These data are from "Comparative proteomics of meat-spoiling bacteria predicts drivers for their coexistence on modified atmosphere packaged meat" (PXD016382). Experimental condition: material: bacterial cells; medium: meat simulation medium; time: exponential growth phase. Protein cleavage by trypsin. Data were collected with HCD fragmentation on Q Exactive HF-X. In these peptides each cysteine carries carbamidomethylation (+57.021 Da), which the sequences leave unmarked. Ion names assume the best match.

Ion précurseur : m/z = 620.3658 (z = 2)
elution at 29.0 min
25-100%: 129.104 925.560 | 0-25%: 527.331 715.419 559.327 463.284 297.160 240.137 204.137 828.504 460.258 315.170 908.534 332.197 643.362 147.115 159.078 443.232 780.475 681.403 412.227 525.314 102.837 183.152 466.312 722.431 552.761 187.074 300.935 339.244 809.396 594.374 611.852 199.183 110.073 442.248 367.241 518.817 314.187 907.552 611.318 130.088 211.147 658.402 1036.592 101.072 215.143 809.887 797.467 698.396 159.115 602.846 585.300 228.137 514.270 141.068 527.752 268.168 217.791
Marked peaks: 147.115: y(1) +K | 204.137: y(2) +G | 332.197: y(3) +Q | 460.258: y(4) +Q | 559.327: y(5) +V | 658.402: y(6) +V | 715.419: y(7) +G | 828.504: y(8) +L | 925.560: y(9) +P | 463.284: y(9)^2+ | 527.331: y(10)^2+ +K | 187.074: b(2) +GE | 315.170: b(3) +K | 412.227: b(4) +P | 525.314: b(5) +L | 681.403: b(7) +GV | 780.475: b(8) +V | 908.534: b(9) +Q | 1036.592: b(10) +Q | 129.104: y(1)-H2O | 130.088: y(1)-NH3 | 314.187: y(3)-H2O | 442.248: y(4)-H2O | 443.232: y(4)-NH3 | 698.396: y(7)-NH3 | 518.817: y(10)-NH3^2+ | 297.160: b(3)-H2O | 159.078: a(2) | 611.852: parent-NH3^2+ | 183.152: int. PL-CO | 211.147: int. PL | 228.137: int. VQ | 268.168: int. PLG | 339.244: int. KPL | 367.241: int. PLGV | 466.312: int. PLGVV | 101.072: immonium Q
What it could be:
1. GEKPLGVVQQGK (99%)
Modifications: none
Elemental formula: C54H94N16O17
Calculated mass: 1238.6983 Da
Precursor mass error: +15.1 ppm
Share of listed intensity explained: 88%
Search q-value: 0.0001
Taxon: Carnobacterium maltaromaticum
Observed mass: 1238.717 Da
Residues whose order the peaks leave open: G1-E2